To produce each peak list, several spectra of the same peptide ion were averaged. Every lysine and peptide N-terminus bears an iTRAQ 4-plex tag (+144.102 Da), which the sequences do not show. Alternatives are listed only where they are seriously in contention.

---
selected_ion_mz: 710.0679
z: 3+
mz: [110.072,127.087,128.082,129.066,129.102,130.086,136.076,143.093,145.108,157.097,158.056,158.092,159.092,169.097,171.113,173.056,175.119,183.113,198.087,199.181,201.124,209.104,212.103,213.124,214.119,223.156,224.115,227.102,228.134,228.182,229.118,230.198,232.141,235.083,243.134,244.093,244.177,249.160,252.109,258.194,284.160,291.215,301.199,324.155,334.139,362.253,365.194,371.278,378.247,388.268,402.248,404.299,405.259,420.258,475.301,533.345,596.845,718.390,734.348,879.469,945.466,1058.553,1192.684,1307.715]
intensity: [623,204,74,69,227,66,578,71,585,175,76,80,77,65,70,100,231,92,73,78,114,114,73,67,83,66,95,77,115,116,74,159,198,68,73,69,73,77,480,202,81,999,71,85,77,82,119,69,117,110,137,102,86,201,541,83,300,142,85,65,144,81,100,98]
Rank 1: ILSTYVDGIIYRDPSK (high)
Mods: only the fixed ones; Share of listed intensity explained: 38%
Peak assignments: 136.08 [immonium Y] | 145.11 [intact tag] | 230.20 [a(1)] | 258.19 [b(1)] | 291.22 [y(1)] | 371.28 [b(2)] | 378.25 [y(2)] | 475.30 [y(3)] | 596.85 [y(9)++] | 879.47 [y(14)++] | 1192.68 [y(9)] | 1307.72 [y(10)]

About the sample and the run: The sample was sourced from Plasmodium falciparum. Precursor fragmentation: HCD.